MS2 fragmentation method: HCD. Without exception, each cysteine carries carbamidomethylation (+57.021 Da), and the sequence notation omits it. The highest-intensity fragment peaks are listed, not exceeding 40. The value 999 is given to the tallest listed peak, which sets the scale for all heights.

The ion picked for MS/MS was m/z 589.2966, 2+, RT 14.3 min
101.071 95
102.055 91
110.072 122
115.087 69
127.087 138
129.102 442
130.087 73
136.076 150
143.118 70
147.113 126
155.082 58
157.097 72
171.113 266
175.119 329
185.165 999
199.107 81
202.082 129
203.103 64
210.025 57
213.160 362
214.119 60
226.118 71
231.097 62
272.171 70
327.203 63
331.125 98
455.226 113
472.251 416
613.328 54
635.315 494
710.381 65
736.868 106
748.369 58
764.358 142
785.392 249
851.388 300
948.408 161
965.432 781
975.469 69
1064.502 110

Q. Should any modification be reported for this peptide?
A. No, there is none to report.

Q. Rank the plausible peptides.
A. IVNSEYPAER 0.99

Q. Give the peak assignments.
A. immonium E = 102.055; immonium Y = 136.076; y1 = 175.119; a2 = 185.165; internal-NS = 202.082; b2 = 213.160; internal-VN = 214.119; b3 = 327.203; internal-NSE = 331.125; y4-NH3 = 455.226; y4 = 472.251; y5 = 635.315; y6 = 764.358; y7 = 851.388; y8-NH3 = 948.408; y8 = 965.432; y9 = 1064.502

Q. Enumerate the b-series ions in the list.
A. b2 and b3.

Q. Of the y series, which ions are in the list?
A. y1, y4, y5, y6, y7, y8 and y9.

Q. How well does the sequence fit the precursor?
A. Theoretical m/z 589.2960; mass error +1.0 ppm.

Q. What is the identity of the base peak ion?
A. The peak at m/z 185.165 is assigned to a2, which represents the first 2 residues (IV), charge 1+, minus CO.